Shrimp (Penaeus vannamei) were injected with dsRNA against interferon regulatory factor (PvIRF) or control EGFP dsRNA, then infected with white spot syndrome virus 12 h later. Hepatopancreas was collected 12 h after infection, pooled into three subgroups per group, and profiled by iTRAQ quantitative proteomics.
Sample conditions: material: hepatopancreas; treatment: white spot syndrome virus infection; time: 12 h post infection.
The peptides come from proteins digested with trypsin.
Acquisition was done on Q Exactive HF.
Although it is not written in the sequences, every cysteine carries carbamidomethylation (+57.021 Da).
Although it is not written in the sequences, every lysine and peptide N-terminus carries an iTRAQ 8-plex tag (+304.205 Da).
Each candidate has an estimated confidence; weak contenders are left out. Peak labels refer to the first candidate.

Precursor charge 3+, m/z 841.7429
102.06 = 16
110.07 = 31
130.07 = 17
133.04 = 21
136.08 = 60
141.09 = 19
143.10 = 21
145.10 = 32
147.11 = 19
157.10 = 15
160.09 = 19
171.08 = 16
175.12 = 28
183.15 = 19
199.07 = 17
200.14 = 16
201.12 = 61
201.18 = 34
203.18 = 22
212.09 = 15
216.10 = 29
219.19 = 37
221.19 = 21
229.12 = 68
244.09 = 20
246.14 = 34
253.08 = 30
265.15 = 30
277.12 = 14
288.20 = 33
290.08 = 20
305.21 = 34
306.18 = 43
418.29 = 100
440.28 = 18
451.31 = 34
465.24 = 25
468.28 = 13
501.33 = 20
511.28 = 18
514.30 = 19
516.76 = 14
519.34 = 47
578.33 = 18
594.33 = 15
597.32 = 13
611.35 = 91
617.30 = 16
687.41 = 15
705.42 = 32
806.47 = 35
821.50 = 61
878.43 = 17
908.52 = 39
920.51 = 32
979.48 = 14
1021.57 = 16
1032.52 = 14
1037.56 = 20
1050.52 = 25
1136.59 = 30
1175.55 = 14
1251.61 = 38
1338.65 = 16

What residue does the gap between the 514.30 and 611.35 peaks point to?
The gap is 97.05, which matches proline (P), residue mass 97.05.

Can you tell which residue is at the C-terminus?
R, that is, arginine.

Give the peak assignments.
102.06 → immonium E
133.04 → immonium C(cam)
175.12 → y1
288.20 → y2
306.18 → y5^2
465.24 → b1
514.30 → y4
578.33 → b2
594.33 → y5-NH3
611.35 → y5
821.50 → y7
878.43 → b5
908.52 → y8
979.48 → b6
1032.52 → b7-H2O
1037.56 → y9
1050.52 → b7

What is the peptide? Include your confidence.
- CINEGTACEFESPLPPEIR (firm, 99%)